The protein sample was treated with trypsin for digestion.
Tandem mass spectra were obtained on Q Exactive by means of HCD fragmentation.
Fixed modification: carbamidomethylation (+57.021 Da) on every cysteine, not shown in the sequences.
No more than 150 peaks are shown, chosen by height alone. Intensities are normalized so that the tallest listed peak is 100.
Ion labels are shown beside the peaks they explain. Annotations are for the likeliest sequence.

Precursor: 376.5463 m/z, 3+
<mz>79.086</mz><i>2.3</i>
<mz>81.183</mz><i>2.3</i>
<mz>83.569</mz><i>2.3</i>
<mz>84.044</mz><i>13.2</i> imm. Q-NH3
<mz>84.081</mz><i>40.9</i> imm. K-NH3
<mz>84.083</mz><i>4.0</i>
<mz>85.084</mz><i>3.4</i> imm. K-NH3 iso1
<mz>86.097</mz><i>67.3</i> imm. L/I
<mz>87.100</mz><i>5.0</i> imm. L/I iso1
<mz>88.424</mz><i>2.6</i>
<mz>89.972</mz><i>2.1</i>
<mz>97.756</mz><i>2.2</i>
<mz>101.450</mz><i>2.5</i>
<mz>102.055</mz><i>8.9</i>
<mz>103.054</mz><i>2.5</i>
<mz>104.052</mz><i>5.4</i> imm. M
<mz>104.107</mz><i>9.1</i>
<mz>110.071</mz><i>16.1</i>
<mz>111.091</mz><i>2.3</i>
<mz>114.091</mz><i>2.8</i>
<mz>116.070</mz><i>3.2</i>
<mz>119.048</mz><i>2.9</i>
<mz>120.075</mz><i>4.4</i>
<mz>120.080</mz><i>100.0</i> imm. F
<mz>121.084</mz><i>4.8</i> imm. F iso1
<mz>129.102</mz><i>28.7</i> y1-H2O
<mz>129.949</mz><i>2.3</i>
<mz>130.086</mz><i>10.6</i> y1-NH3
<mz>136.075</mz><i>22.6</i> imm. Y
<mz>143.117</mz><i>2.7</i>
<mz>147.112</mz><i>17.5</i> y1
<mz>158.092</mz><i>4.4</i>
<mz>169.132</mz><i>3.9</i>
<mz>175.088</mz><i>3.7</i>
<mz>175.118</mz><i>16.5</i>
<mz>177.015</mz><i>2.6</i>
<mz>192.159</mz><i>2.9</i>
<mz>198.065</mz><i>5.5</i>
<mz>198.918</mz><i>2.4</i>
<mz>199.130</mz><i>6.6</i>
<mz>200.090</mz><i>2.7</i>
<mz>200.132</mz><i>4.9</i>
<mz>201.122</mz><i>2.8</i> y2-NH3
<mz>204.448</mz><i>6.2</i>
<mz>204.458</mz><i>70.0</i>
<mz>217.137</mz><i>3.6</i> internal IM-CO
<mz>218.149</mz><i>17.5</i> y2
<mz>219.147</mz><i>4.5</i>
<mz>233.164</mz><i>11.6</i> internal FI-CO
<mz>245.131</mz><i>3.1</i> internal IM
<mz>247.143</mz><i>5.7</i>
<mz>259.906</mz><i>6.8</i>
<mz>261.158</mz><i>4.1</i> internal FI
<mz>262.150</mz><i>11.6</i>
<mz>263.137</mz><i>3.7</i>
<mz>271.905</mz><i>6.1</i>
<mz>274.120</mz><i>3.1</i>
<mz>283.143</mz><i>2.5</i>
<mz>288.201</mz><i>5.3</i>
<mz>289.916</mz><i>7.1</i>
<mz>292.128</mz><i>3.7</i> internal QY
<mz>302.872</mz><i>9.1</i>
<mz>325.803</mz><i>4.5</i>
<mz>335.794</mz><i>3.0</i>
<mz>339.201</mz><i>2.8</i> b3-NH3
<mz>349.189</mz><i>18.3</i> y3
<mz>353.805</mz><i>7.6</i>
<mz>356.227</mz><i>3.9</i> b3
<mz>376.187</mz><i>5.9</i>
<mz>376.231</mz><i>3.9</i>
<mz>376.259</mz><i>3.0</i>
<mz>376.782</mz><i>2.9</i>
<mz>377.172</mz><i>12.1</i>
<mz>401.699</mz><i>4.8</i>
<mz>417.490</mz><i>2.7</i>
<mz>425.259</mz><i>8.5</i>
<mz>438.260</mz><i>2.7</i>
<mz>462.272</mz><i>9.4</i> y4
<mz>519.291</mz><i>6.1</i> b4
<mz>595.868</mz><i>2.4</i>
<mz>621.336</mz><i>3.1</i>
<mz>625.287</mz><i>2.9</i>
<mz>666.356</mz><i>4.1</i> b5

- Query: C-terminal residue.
  K = lysine.

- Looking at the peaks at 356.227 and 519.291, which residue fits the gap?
  It works out to 163.064, which fits tyrosine (Y) (residue mass 163.063).

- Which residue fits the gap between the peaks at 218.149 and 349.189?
  The interval measures 131.040 and matches methionine (M), residue mass 131.040.

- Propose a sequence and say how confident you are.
  KVQYFIMAK
Posterior probability: 99%

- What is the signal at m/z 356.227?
  m/z 356.227 is b3: the first 3 residues (KVQ), charge 1+.

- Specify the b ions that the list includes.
  b3, b4 and b5.

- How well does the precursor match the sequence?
  Expected m/z 376.5476; deviation -3.4 ppm.